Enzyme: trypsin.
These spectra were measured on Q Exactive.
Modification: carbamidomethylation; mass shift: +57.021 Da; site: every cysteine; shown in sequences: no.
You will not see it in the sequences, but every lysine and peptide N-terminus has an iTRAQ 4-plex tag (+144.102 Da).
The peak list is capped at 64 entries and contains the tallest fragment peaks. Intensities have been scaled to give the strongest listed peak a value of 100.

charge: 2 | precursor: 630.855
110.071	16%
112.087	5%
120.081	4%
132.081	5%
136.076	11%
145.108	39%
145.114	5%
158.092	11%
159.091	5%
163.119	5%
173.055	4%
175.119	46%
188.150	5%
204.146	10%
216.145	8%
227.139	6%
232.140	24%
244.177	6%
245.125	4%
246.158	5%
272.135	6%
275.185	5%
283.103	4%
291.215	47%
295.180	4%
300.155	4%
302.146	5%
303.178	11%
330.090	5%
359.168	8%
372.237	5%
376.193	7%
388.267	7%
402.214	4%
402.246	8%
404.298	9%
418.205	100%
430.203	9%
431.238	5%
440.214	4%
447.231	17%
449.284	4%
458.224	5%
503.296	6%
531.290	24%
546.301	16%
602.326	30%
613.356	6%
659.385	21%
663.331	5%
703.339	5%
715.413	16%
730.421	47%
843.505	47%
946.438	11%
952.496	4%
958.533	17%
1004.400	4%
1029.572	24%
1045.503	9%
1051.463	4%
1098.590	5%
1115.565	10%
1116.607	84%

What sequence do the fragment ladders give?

Charge 2+ and m/z 630.855 put the neutral mass of the precursor at 1259.695 Da.

We read the y series from the C-terminus, starting from water plus a proton (19.018):
y1 175.119: +156.101 = R
y? 376.193: +201.074 = possibly N + S (order not shown)
y? 447.231: +71.038 = A
y? 546.301: +99.070 = V
y? 659.385: +113.084 = L/I
y? 730.421: +71.036 = A
y? 843.505: +113.084 = L/I
y? 958.533: +115.028 = D
y? 1029.572: +71.039 = A
Going from the last y ion to the whole peptide (MH+): 231.13 = S with the terminal +144.10

The b series goes from the N-terminus, and its starting value is a proton (1.007):
b1 232.140: +231.133 = S with the terminal +144.10
b2 303.178: +71.038 = A
b3 418.205: +115.027 = D
b4 531.290: +113.085 = L/I
b5 602.326: +71.036 = A
b6 715.413: +113.087 = L/I

Combined: SADLALVA<gap 201.074>R. These steps give only the mass of each gap. Leu and Ile weigh the same, so both are written L.

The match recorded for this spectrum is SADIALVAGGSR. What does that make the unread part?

201.074 Da is GGS, whose residues add up to 201.075.
Peptide mass: 1259.696 Da (calculated).

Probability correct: 0.99
Fragment assignments: y1 +R at 175.119 | y4 +GGS at 376.193 | y5 +A at 447.231 | y6 +V at 546.301 | y7 +L at 659.385 | y8 +A at 730.421 | y9 +I at 843.505 | y10 +D at 958.533 | y11 +A at 1029.572 | b1 +S at 232.140 | b2 +A at 303.178 | b3 +D at 418.205 | b4 +I at 531.290 | b5 +A at 602.326 | b6 +L at 715.413 | y1-NH3 at 158.092 | y2-NH3 at 245.125 | y3-NH3 at 302.146 | y4-NH3 at 359.168 | y5-NH3 at 430.203 | a1 at 204.146 | a2 at 275.185 | a4 at 503.296 | internal-ADI at 300.155 | immonium R-NH3 at 112.087 | intact tag at 145.108